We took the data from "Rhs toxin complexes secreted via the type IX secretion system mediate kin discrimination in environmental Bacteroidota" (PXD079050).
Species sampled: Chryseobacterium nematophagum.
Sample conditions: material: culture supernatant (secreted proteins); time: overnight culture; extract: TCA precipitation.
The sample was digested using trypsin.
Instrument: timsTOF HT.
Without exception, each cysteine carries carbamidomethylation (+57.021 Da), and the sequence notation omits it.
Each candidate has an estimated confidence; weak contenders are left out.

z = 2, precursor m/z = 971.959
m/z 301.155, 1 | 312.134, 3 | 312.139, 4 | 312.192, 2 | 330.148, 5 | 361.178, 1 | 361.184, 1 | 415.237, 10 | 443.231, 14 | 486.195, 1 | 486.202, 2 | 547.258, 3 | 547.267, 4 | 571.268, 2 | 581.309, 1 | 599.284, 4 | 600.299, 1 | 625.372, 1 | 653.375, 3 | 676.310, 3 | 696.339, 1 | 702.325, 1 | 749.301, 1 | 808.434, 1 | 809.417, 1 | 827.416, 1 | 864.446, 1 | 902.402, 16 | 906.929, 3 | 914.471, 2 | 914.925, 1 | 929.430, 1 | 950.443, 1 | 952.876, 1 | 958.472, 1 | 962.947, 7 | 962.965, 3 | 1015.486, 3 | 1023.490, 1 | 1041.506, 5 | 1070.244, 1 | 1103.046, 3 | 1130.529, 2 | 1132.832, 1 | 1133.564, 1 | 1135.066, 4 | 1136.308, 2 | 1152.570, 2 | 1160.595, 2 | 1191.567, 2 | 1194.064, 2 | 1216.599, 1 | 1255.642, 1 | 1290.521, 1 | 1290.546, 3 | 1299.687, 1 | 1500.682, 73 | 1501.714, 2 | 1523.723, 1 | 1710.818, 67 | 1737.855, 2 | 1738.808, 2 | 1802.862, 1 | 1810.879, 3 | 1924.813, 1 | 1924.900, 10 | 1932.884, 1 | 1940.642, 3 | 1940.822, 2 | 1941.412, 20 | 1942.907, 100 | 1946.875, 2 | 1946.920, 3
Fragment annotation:
361.184: y_3
547.258: y_4
676.310: y_5
902.402: y_7
1015.486: y_8
1130.529: y_9
1290.546: y_10
702.325: y_11^2+
1500.682: y_12
1710.818: y_14
330.148: b_3
443.231: b_4
653.375: b_6
1041.506: b_9
1738.808: b_14
312.139: b_3-H2O
1023.490: b_9-H2O
415.237: a_4
625.372: a_6
962.947: precursor-H2O^2+
1942.907: precursor
312.192: int TPI
486.202: int PICD
581.309: int PIPIC
599.284: int PICDI
696.339: int PIPICD
Interpretation: MTPIPICDIPEEWREG, probability 99%
Mods: only the fixed ones
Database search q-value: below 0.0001
Source protein: NH(3)-dependent NAD(+) synthetase (nadE, A0A3M7L9J0)
Organism: Chryseobacterium nematophagum
Order taken from the database: M1-T2, P10-E11, E15-G16